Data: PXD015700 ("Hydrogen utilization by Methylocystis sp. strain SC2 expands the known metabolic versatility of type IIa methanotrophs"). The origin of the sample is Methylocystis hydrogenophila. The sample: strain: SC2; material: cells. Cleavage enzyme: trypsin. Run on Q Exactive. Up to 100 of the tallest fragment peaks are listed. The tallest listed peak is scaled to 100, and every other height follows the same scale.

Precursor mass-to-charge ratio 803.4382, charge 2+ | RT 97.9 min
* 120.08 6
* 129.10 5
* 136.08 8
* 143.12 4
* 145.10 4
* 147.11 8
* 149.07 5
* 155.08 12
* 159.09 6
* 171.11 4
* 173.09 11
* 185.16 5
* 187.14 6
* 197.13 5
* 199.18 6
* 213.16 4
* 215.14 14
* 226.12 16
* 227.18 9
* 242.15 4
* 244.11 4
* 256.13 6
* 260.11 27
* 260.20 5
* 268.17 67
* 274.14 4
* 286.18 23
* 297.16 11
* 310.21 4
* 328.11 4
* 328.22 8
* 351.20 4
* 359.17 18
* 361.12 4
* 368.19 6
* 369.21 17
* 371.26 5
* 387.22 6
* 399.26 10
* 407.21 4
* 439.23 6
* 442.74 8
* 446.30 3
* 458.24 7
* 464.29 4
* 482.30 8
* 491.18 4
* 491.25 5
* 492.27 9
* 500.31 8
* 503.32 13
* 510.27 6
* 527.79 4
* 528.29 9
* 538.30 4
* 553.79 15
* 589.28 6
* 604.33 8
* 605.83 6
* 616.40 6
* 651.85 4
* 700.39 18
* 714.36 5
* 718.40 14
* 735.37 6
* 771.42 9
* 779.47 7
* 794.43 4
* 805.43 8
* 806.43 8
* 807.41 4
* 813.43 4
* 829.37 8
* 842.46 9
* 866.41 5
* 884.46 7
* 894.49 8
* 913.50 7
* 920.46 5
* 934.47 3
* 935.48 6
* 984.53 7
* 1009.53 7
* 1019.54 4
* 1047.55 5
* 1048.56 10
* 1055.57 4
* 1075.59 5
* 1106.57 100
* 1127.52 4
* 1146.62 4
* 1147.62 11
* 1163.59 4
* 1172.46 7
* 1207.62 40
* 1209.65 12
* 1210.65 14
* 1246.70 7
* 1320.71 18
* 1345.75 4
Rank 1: ATILTPDDYLGSVLK, probability 99%
Chemical formula: C73H120N16O24 | Calculated monoisotopic mass: 1604.8661 Da | Precursor error: -2.7 ppm | Matched intensity: 51% | Cleavages seen: 12 of 14 | Source protein: Elongation factor 4 (lepA, A0ABX6EJT7) | Neutral mass: 1604.862 Da
Peaks accounted for: 129.10: y1-H2O, 136.08: immonium Y, 143.12: internal LG-CO, 145.10: a2, 147.11: y1, 155.08: b2-H2O, 171.11: internal LG, 173.09: b2, 185.16: internal VL-CO, 187.14: internal TI-CO, 197.13: internal TI-H2O, 199.18: internal IL-CO, 213.16: internal VL, 215.14: internal TI, 227.18: internal IL, 260.20: y2, 268.17: b3-H2O, 286.18: b3, 310.21: internal TIL-H2O, 328.11: internal PDD, 328.22: internal TIL, 371.26: a4, 399.26: b4, 446.30: y4, 482.30: b5-H2O, 491.18: internal PDDY, 500.31: b5, 503.32: y5, 553.79: y10++, 616.40: y6, 651.85: y12-H2O++, 779.47: y7, 794.43: precursor-H2O++, 894.49: y8, 1009.53: y9, 1106.57: y10, 1207.62: y11, 1320.71: y12